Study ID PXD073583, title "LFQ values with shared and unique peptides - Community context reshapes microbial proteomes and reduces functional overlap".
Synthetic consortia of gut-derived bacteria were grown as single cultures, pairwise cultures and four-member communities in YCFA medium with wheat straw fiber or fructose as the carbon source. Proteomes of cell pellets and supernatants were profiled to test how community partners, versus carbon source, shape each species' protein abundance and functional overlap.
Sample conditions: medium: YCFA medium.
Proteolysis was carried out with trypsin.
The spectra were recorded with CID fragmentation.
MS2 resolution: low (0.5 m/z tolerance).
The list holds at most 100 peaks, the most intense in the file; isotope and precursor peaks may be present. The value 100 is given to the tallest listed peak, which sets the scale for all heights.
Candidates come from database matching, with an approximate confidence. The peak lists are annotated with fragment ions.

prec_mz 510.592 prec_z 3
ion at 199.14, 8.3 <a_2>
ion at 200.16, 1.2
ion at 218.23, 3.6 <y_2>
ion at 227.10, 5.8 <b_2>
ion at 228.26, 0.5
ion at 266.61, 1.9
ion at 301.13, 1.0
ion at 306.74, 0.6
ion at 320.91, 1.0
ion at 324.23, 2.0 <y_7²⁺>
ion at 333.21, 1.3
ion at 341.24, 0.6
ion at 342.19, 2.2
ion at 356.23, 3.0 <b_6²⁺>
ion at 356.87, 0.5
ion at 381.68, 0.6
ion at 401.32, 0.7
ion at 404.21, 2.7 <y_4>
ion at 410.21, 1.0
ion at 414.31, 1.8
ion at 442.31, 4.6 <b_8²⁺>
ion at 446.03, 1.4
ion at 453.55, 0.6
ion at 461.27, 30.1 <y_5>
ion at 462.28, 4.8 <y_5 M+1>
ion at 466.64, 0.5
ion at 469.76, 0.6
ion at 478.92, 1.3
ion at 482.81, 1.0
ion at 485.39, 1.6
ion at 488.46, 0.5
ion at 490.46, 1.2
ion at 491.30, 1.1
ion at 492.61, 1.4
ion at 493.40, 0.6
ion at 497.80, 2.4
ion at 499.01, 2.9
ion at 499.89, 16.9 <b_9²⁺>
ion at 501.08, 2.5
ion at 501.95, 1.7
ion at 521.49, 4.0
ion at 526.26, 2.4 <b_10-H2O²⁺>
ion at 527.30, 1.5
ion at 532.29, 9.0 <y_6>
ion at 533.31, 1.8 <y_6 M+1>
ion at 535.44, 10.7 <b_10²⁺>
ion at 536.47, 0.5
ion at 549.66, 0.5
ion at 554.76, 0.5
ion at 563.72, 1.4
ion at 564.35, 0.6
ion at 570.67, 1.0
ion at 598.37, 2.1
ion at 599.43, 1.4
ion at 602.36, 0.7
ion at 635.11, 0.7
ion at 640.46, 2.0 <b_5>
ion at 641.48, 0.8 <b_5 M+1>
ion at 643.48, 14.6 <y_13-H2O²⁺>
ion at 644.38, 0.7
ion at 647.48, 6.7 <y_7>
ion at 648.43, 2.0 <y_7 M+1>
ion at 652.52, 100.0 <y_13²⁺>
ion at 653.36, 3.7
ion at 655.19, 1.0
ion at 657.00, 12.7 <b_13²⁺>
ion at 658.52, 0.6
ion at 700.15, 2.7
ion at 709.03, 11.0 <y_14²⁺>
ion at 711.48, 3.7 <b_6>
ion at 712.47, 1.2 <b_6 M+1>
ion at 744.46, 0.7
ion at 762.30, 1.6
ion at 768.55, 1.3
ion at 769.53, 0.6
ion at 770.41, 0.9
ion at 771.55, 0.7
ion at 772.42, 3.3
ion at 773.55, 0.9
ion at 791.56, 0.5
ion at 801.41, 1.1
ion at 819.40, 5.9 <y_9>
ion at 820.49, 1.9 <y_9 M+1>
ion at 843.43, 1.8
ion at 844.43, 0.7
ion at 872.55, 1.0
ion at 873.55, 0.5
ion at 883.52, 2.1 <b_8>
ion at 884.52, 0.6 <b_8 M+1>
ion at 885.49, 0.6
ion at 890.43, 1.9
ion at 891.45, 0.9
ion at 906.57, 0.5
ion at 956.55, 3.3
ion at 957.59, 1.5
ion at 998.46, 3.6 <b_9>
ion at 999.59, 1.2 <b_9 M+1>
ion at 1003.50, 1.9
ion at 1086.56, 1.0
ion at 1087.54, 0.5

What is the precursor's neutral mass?
It comes to 1528.754 Da, via (m/z − 1.00728) × 3.

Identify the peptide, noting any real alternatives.
- LIYHIAGDDAGADAK (confidence 0.99)